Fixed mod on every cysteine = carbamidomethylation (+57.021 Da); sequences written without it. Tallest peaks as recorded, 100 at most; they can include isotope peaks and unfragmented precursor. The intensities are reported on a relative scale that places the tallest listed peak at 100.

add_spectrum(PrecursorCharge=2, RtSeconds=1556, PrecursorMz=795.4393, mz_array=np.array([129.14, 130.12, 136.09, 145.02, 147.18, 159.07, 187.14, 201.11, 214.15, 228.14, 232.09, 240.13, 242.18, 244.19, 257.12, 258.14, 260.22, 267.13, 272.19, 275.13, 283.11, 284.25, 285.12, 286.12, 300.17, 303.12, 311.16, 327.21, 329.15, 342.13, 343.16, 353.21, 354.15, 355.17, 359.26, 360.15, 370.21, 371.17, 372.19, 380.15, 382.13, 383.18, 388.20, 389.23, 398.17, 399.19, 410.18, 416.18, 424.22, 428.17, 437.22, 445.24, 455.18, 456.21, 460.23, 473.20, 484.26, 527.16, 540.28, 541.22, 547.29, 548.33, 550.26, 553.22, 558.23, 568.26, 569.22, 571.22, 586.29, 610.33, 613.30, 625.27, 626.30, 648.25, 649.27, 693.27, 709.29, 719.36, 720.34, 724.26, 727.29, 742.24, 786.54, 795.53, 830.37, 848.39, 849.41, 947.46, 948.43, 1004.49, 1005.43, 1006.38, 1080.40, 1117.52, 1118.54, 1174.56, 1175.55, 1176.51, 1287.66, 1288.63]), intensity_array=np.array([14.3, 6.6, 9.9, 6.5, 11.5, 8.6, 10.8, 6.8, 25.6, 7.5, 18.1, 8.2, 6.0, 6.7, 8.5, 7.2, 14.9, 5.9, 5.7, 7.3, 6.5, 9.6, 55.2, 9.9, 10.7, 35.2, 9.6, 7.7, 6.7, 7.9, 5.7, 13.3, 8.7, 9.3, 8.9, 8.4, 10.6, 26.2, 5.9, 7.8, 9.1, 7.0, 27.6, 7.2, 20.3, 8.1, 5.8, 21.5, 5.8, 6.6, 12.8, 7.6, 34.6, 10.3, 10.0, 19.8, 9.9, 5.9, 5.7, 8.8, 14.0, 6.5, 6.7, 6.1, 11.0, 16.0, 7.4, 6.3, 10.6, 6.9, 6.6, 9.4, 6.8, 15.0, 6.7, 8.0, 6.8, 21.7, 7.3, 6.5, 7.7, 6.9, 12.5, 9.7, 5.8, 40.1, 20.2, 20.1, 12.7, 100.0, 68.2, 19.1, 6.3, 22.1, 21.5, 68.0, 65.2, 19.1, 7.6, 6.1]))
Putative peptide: SGSALGLGVEATSTVLK [very high]
Modified residues: none | Elemental formula: C68H120N18O25 | Mass error: -2.0 ppm | Explained intensity: 59% | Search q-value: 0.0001 | Protein match: Host cell factor (Hcf, Q9V4C8) | Organism: Drosophila melanogaster | Precursor neutral mass: 1588.864 Da | Order not fixed by the main ion series: S1-G2
Fragment annotation:
mz,ion
147.18,y(1)
260.22,y(2)
359.26,y(3)
460.23,y(4)
547.29,y(5)
648.25,y(6)
719.36,y(7)
848.39,y(8)
947.46,y(9)
1004.49,y(10)
1117.52,y(11)
1174.56,y(12)
1287.66,y(13)
145.02,b(2)
232.09,b(3)
303.12,b(4)
416.18,b(5)
473.20,b(6)
586.29,b(7)
742.24,b(9)
242.18,y(2)-H2O
342.13,y(3)-NH3
830.37,y(8)-H2O
285.12,b(4)-H2O
398.17,b(5)-H2O
455.18,b(6)-H2O
568.26,b(7)-H2O
625.27,b(8)-H2O
724.26,b(9)-H2O
275.13,a(4)
388.20,a(5)
445.24,a(6)
558.23,a(7)
786.54,p-H2O++
456.21,b(6)-H2O isotope
548.33,y(5) isotope
649.27,y(6) isotope
720.34,y(7) isotope
849.41,y(8) isotope
948.43,y(9) isotope
1005.43,y(10) isotope
1288.63,y(13) isotope

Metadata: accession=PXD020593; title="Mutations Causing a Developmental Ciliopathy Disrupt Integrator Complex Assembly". Organisms in this study: Drosophila melanogaster and Homo sapiens. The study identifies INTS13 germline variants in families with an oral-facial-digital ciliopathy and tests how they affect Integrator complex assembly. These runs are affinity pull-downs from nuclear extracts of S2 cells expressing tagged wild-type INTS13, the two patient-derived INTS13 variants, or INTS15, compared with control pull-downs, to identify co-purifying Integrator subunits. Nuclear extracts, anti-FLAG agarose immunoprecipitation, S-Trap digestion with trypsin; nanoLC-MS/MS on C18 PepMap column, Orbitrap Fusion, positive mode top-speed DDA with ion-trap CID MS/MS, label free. Recorded for this sample: strain: S2. enzyme=trypsin. Instrument for these spectra: Orbitrap Fusion. Fragment m/z values are accurate only to about 0.5.